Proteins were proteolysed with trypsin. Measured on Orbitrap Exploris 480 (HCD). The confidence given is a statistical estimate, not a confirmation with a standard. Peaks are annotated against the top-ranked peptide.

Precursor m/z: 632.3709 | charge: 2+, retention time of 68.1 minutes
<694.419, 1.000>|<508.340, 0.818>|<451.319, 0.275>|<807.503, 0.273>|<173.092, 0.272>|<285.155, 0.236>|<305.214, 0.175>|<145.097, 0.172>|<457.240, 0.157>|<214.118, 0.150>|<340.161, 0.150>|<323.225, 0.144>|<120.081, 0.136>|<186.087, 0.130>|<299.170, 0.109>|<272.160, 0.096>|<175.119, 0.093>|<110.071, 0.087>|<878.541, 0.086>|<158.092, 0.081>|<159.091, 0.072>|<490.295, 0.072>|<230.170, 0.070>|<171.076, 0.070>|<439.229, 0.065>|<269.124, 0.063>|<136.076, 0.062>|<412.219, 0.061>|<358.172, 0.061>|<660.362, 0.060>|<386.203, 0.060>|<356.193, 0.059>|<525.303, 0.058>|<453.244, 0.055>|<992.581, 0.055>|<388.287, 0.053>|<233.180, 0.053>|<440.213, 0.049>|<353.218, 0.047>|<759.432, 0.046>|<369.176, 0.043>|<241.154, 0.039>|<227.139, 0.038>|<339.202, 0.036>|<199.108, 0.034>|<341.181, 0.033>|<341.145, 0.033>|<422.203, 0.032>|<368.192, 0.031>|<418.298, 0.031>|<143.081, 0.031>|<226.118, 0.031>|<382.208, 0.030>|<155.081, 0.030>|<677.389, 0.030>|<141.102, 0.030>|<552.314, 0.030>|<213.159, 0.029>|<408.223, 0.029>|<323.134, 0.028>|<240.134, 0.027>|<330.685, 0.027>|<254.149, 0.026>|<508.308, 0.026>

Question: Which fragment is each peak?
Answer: {"145.097": "a2", "155.081": "b2-H2O", "158.092": "int(NA-CO)", "159.091": "imm. W", "173.092": "b2", "186.087": "int(NA)", "214.118": "int(VN)", "254.149": "b3-H2O", "272.160": "b3", "285.155": "int(AVN)", "299.170": "int(NAL)", "305.214": "intact tag", "356.193": "int(AVNA)", "368.192": "b4-H2O", "369.176": "b4-NH3", "386.203": "b4", "439.229": "b5-H2O", "440.213": "b5-NH3", "451.319": "y1", "457.240": "b5", "508.340": "y2", "552.314": "b6-H2O", "677.389": "y3-NH3", "694.419": "y3", "807.503": "y4", "878.541": "y5", "992.581": "y6"}

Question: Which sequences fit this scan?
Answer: TAVNALWGK[+304.2071]
Est. probability: 99%

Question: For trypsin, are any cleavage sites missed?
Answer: No site was missed.

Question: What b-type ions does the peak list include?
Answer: b2, b3, b4 and b5.

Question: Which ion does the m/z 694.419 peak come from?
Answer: The peak at m/z 694.419 is assigned to y3, which represents the last 3 residues (WGK), charge 1+.